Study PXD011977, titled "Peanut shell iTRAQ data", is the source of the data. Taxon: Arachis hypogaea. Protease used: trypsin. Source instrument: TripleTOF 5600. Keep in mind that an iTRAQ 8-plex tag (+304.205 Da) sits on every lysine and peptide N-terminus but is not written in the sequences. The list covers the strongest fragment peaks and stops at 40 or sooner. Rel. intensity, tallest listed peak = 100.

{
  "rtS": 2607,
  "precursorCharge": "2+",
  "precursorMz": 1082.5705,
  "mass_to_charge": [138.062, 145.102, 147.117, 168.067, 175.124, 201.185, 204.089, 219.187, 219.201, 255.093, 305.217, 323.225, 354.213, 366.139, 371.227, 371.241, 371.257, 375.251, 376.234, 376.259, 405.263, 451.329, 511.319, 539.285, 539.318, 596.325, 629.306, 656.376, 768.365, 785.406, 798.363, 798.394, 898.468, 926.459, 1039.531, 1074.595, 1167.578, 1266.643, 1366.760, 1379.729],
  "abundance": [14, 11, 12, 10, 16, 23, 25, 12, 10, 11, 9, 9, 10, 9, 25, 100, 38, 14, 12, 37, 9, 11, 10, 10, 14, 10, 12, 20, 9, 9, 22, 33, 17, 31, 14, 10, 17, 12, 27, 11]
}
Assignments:
371.241 → y3 +PVR
656.376 → y6 +GLD
785.406 → y7 +E
1366.760 → y12
539.318 → b2 +AY
596.325 → b3 +G
798.394 → b5 +SD
926.459 → b6 +Q
1039.531 → b7 +I
1167.578 → b8 +Q
1266.643 → b9 +V
1379.729 → b10 +L
354.213 → y3-17
511.319 → a2
Putative IDs:
* AYGSDQIQVLEGLDPVR (almost certain, 99%)
Modifications: only the fixed ones
Calculated monoisotopic mass: 2163.1479 Da
Precursor error: -9.9 ppm
Matched intensity: 45%
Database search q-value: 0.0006
Measured neutral mass: 2163.126 Da
Stretches of unproven order: A1-Y2, S4-D5, G12-D14, P15-R17